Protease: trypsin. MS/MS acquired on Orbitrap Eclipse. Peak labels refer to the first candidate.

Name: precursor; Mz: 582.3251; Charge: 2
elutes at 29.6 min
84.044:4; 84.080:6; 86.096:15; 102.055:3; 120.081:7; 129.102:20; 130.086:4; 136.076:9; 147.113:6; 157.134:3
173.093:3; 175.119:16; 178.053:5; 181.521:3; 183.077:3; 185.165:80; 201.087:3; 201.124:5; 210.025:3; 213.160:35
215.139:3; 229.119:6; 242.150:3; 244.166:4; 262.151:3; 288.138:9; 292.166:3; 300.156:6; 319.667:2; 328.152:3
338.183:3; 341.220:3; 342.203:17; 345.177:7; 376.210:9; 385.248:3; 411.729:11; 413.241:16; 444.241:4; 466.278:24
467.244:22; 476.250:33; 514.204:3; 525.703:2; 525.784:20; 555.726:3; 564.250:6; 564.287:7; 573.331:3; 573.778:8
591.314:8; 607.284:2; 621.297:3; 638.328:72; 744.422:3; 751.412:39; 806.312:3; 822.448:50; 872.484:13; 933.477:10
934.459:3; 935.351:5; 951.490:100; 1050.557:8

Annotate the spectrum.
y1 +R = 175.119; y2 +Y = 338.183; y3 +K = 466.278; y5 +GD = 638.328; y5++ = 319.667; y6 +I = 751.412; y6++ = 376.210; y7 +A = 822.448; y7++ = 411.729; y8 +E = 951.490; y8++ = 476.250; y9 +V = 1050.557; y9++ = 525.784; b2 +LV = 213.160; b3 +E = 342.203; b4 +A = 413.241; y5-NH3 = 621.297; y8-H2O = 933.477; y8-NH3 = 934.459; y8-H2O++ = 467.244; a2 = 185.165; a4 = 385.248; int. EA-CO = 173.093; int. EA-H2O = 183.077; int. EA = 201.087; int. VE-CO = 201.124; int. VE = 229.119; int. AIG = 242.150; int. KY = 292.166; int. VEA = 300.156; imm E-H2O = 84.044; imm K-NH3 = 84.080; imm L/I = 86.096; imm E = 102.055; imm Y = 136.076

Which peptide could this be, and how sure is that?
LVEAIGDKYR 99%

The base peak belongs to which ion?
m/z 951.490 is identified as y8, representing the last 8 residues (EAIGDKYR), charge 1+.

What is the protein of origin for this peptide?
Zinc metalloprotease egy1 (KIW84_032921, A0A9D5B2Z6, Pisum sativum), residues 180 to 189.